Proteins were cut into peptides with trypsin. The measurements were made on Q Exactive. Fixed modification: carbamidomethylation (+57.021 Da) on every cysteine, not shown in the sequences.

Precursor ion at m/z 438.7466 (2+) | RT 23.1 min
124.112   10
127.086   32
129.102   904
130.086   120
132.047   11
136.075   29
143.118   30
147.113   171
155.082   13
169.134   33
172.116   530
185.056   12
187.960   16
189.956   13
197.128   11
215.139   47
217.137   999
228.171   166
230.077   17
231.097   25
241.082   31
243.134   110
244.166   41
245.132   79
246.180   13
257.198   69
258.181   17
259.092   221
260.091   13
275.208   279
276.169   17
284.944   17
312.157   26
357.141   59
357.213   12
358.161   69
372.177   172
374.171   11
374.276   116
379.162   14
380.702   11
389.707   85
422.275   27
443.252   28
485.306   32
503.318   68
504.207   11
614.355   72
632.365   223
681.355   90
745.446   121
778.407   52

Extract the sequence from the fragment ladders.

At charge 2+, a precursor m/z of 438.7466 gives a neutral mass of 875.479 Da.

Starting from water plus a proton (19.018), the y series reads from the C-terminus:
y1 147.113: +128.095 = K
y2 275.208: +128.095 = K
y3 374.276: +99.068 = V
y4 503.318: +129.042 = E
y5 632.365: +129.047 = E
y6 745.446: +113.081 = L/I
Beyond the last y ion, up to the whole peptide (MH+): 131.04 = M

In the b series, reading runs from the N-terminus and begins at a proton (1.007):
b2 245.132: +244.125 = a gap (could be F + P, or L/I + M, in either order)
b3 374.171: +129.039 = E

Spectrum assigned to MIEEVKK (calc. 875.479 Da). These steps cannot tell L from I.

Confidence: high, 99%
What each peak is: 147.113 (y1), 275.208 (y2), 374.276 (y3), 503.318 (y4), 632.365 (y5), 745.446 (y6), 245.132 (b2), 374.171 (b3), 129.102 (y1-H2O), 130.086 (y1-NH3), 257.198 (y2-H2O), 258.181 (y2-NH3), 485.306 (y4-H2O), 614.355 (y5-H2O), 217.137 (a2), 215.139 (internal IE-CO), 228.171 (internal VK), 231.097 (internal EE-CO), 241.082 (internal EE-H2O), 243.134 (internal IE), 259.092 (internal EE), 357.213 (internal EVK), 358.161 (internal EEV), 372.177 (internal IEE)